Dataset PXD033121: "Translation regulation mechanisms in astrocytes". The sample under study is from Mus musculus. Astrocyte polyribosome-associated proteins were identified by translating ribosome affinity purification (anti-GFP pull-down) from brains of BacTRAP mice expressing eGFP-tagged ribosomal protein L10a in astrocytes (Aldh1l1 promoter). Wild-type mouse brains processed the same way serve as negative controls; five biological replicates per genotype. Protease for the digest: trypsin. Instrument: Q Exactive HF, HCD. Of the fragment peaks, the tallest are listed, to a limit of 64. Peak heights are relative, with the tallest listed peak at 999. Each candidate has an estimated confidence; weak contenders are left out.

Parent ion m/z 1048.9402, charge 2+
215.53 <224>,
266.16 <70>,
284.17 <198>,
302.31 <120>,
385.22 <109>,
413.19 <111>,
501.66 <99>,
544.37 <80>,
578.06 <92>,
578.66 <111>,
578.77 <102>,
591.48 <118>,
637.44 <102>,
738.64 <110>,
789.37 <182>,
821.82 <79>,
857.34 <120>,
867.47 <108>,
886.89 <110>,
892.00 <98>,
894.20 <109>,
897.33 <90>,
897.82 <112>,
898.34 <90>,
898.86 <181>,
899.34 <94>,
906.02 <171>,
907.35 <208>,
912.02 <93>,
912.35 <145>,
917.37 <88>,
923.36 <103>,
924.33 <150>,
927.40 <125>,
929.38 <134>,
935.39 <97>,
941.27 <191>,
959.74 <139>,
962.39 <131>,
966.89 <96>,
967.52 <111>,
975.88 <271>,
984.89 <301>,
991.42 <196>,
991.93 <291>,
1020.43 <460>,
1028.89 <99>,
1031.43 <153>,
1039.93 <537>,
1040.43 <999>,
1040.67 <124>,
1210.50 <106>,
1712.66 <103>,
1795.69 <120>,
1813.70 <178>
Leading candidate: DEYE[+57.0215]RHNSYTC[+57.0215]EATHK
ID confidence: long shot
Also possible: DE[+57.0215]YERHNSYTC[+57.0215]EATHK (long shot); DEYERH[+57.0215]NSYTC[+57.0215]EATHK (long shot)
Too few site-determining ions to place the modification firmly.
Assignments for the first candidate: 266.16 (y2-H2O), 284.17 (y2), 385.22 (y3), 898.34 (b14-H2O 2+), 907.35 (b14 2+), 966.89 (b15-H2O 2+), 975.88 (b15 2+), 991.42 (y15 2+), 991.93 (y15 2+ M+1), 1039.93 (parent-H2O 2+), 1040.43 (parent-NH3 2+), 1210.50 (y10), 1712.66 (b13), 1795.69 (b14-H2O), 1813.70 (b14)